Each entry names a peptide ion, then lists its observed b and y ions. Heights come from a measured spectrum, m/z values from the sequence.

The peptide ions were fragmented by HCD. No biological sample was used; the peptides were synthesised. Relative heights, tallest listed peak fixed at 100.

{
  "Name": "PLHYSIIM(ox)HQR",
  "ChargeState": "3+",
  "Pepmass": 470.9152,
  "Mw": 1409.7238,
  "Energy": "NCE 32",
  "Mz": [175.119, 211.144, 220.622, 294.140, 299.653, 303.178, 348.203, 350.682, 407.224, 440.236, 450.740, 511.266, 532.271, 587.272, 598.298, 600.801, 657.343, 700.356, 711.382, 813.440, 824.466, 900.472, 1063.535],
  "height": [45, 31, 27, 12, 15, 53, 34, 26, 7, 100, 14, 15, 52, 81, 39, 88, 14, 44, 37, 16, 5, 44, 33],
  "ion": ["y1", "b2", "y3++", "y4++", "b5++", "y2", "b3", "y5++", "y6++", "y3", "y7++", "b4", "y8++", "y4", "b5", "y9++", "y10++", "y5", "b6", "y6", "b7", "y7", "y8"]
}

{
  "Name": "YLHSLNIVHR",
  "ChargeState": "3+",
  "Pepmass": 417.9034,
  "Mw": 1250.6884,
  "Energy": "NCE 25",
  "Mz": [156.593, 175.119, 206.127, 262.669, 277.155, 312.178, 319.690, 364.690, 376.232, 411.246, 414.214, 419.748, 421.232, 470.766, 488.278, 501.246, 524.330, 544.820, 614.330, 638.373, 728.373, 751.457, 838.489, 841.457, 940.525],
  "height": [7, 21, 13, 7, 8, 92, 6, 8, 2, 100, 16, 16, 18, 3, 89, 6, 23, 14, 7, 13, 50, 8, 13, 21, 1],
  "ion": ["y2++", "y1", "y3++", "y4++", "b2", "y2", "y5++", "b6++", "y6++", "y3", "b3", "y7++", "b7++", "b8++", "y8++", "b4", "y4", "y9++", "b5", "y5", "b6", "y6", "y7", "b7", "b8"]
}

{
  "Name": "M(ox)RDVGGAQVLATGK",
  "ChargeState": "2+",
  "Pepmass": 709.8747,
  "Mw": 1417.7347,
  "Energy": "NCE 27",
  "Mz": [147.113, 204.134, 305.182, 376.219, 416.193, 419.171, 465.727, 489.303, 522.269, 557.787, 588.372, 608.311, 632.282, 703.319, 716.430, 831.378, 901.510, 930.446, 1043.530, 1114.567, 1215.615, 1272.636],
  "height": [23, 64, 100, 73, 43, 10, 79, 36, 47, 25, 13, 19, 5, 10, 7, 37, 11, 60, 47, 58, 27, 16],
  "ion": ["y1", "y2", "y3", "y4", "b8++", "b3", "b9++", "y5", "b10++", "b11++", "y6", "b12++", "b6", "b7", "y7", "b8", "y10", "b9", "b10", "b11", "b12", "b13"]
}

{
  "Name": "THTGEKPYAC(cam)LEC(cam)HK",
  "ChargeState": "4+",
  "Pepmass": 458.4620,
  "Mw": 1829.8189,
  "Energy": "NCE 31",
  "Mz": [147.113, 222.605, 239.114, 284.172, 327.664, 340.162, 343.668, 376.190, 393.176, 397.183, 420.201, 423.683, 435.874, 444.202, 457.722, 459.202, 493.241, 497.895, 526.226, 531.578, 540.734, 562.245, 573.245, 573.256, 577.264, 589.260, 629.798, 653.308, 654.321, 686.329, 717.829, 746.340, 846.360, 917.397, 985.474, 1080.460, 1177.513],
  "height": [29, 10, 100, 21, 2, 15, 6, 2, 50, 9, 3, 12, 2, 44, 15, 28, 24, 5, 25, 23, 26, 6, 69, 69, 9, 67, 7, 8, 10, 26, 2, 10, 20, 22, 2, 10, 5],
  "ion": ["y1", "y3++", "b2", "y2", "b6++", "b3", "y5++", "b7++", "y9+++", "b4", "b11+++", "y6++", "y10+++", "y3", "b8++", "y7++", "b9++", "y12+++", "b5", "y13+++", "y8++", "b14+++", "y4", "b10++", "y14+++", "y9++", "b11++", "y10++", "b6", "y5", "y11++", "y12++", "y6", "y7", "b9", "y8", "y9"]
}

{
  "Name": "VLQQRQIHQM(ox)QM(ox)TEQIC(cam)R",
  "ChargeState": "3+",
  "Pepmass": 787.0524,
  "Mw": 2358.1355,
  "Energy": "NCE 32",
  "Mz": [175.119, 213.160, 335.150, 448.234, 502.293, 566.323, 576.292, 614.760, 639.840, 678.789, 703.870, 705.335, 747.318, 753.437, 806.383, 866.521, 892.433, 953.418, 956.462, 1003.580, 1009.969, 1013.004, 1073.999, 1081.476, 1131.638, 1228.512],
  "height": [35, 8, 22, 13, 50, 100, 48, 12, 48, 9, 30, 31, 62, 11, 44, 80, 11, 15, 12, 86, 14, 9, 12, 31, 14, 13],
  "ion": ["y1", "b2", "y2", "y3", "b8++", "b9++", "y4", "y9++", "b10++", "y10++", "b11++", "y5", "y11++", "b6", "y6", "b7", "b14++", "y7", "b15++", "b8", "y15++", "b16++", "y16++", "y8", "b9", "y9"]
}

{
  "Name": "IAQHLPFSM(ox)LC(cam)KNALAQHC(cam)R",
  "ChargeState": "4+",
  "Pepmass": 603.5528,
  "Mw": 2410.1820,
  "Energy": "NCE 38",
  "Mz": [175.119, 185.128, 236.608, 313.187, 335.150, 336.156, 392.698, 450.246, 472.209, 549.285, 563.330, 600.267, 616.960, 629.301, 671.304, 685.843, 784.388, 802.876, 855.425, 924.937, 969.468, 1097.563, 1257.594],
  "height": [53, 21, 13, 13, 36, 8, 7, 48, 75, 17, 53, 60, 13, 21, 100, 15, 34, 13, 34, 14, 43, 15, 9],
  "ion": ["y1", "b2", "y3++", "b3", "y2", "y5++", "y6++", "b4", "y3", "y9++", "b5", "y4", "y15+++", "y10++", "y5", "y11++", "y6", "y13++", "y7", "y15++", "y8", "y9", "y10"]
}

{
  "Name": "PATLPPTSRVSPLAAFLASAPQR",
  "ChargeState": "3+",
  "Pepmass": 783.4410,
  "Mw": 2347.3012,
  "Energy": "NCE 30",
  "Mz": [169.097, 270.145, 383.229, 400.230, 558.299, 629.337, 730.417, 742.421, 803.951, 889.489, 935.021, 960.526, 983.547, 1040.089, 1090.613, 1126.131],
  "height": [8, 21, 6, 3, 8, 11, 3, 7, 2, 3, 11, 3, 100, 6, 12, 5],
  "ion": ["b2", "b3", "b4", "y3", "y5", "y6", "b15++", "y7", "b16++", "y8", "y18++", "y9", "y19++", "y20++", "y21++", "y22++"]
}

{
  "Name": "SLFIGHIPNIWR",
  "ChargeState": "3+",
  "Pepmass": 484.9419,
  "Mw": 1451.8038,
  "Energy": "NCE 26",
  "Mz": [175.119, 201.123, 343.193, 348.192, 361.198, 399.735, 468.264, 474.282, 496.775, 553.317, 588.325, 626.851, 655.356, 683.393, 685.378, 768.440, 798.462, 935.521, 979.536, 992.542],
  "height": [3, 19, 4, 3, 2, 1, 6, 1, 24, 21, 1, 100, 1, 1, 41, 1, 10, 1, 1, 6],
  "ion": ["y1", "b2", "y5++", "b3", "y2", "y6++", "y7++", "y3", "y8++", "y9++", "y4", "y10++", "b6", "y11++", "y5", "b7", "y6", "y7", "b9", "y8"]
}

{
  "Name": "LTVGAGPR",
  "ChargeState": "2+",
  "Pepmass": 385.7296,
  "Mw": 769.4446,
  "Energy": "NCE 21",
  "Mz": [175.119, 215.139, 272.172, 278.664, 329.188, 329.193, 371.229, 400.230, 442.266, 457.252, 499.287, 556.320, 657.368],
  "height": [6, 45, 3, 12, 21, 21, 3, 12, 5, 62, 6, 100, 30],
  "ion": ["y1", "b2", "y2", "y6++", "y7++", "y3", "b4", "y4", "b5", "y5", "b6", "y6", "y7"]
}

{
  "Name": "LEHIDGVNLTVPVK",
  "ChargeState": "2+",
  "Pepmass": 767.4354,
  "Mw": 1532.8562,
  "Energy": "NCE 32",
  "Mz": [147.113, 243.134, 246.181, 343.234, 380.193, 439.722, 442.302, 493.277, 496.264, 543.350, 546.788, 608.304, 646.372, 656.434, 665.325, 710.893, 764.394, 770.477, 869.545, 878.437, 926.567, 991.521, 1041.594, 1092.568, 1154.678, 1191.637, 1291.737, 1387.758],
  "height": [22, 2, 7, 100, 64, 2, 9, 11, 1, 5, 2, 10, 48, 2, 5, 4, 12, 7, 2, 12, 12, 9, 37, 7, 19, 8, 3, 1],
  "ion": ["y1", "b2", "y2", "y3", "b3", "b8++", "y4", "b4", "b9++", "y5", "b10++", "b5", "y12++", "y6", "b6", "y13++", "b7", "y7", "y8", "b8", "y9", "b9", "y10", "b10", "y11", "b11", "y12", "b13"]
}

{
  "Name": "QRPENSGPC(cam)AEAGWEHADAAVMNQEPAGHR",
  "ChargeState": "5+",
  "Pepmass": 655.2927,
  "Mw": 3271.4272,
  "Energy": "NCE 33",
  "Mz": [175.119, 269.148, 285.167, 312.178, 313.156, 356.672, 369.199, 382.220, 385.183, 433.709, 440.236, 454.720, 511.262, 513.725, 537.289, 549.243, 569.775, 605.293, 625.305, 649.283, 666.332, 712.337, 769.359, 794.390, 802.373, 908.433, 1033.446, 1039.474, 1067.953],
  "height": [16, 21, 10, 3, 3, 4, 8, 1, 8, 6, 9, 3, 6, 2, 100, 4, 2, 2, 11, 4, 19, 8, 35, 9, 2, 11, 3, 9, 4],
  "ion": ["y1", "y5++", "b2", "y2", "b5++", "b6++", "y3", "b3", "b7++", "b8++", "y4", "y8++", "b4", "b9++", "y5", "b10++", "y10++", "y11++", "b5", "b12++", "y6", "b6", "b7", "y7", "y15++", "y8", "b29+++", "y9", "b20++"]
}

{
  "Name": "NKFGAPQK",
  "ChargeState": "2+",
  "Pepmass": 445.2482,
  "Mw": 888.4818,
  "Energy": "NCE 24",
  "Mz": [147.113, 243.145, 372.224, 388.227, 390.214, 443.261, 500.283, 518.272, 647.351, 743.383],
  "height": [11, 25, 18, 18, 21, 3, 36, 8, 100, 10],
  "ion": ["y1", "b2", "y3", "y7++", "b3", "y4", "y5", "b5", "y6", "b7"]
}

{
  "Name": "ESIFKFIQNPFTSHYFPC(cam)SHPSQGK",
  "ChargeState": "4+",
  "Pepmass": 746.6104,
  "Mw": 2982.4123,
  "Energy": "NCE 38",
  "Mz": [147.113, 204.134, 217.082, 258.642, 330.166, 332.193, 419.225, 450.703, 477.234, 499.230, 516.278, 544.912, 572.764, 605.329, 626.286, 653.337, 722.825, 740.369, 752.398, 766.341, 816.865, 865.482, 900.399, 938.925, 993.540, 997.452, 1107.583, 1144.520, 1307.584, 1444.643],
  "height": [11, 12, 19, 2, 13, 8, 18, 2, 6, 21, 100, 2, 3, 4, 2, 6, 5, 10, 13, 6, 3, 9, 5, 10, 3, 47, 5, 17, 10, 3],
  "ion": ["y1", "y2", "b2", "y5++", "b3", "y3", "y4", "y8++", "b4", "y9++", "y5", "y14+++", "y10++", "b5", "y16+++", "y6", "y12++", "y7", "b6", "y13++", "y14++", "b7", "y8", "y16++", "b8", "y9", "b9", "y10", "y11", "y12"]
}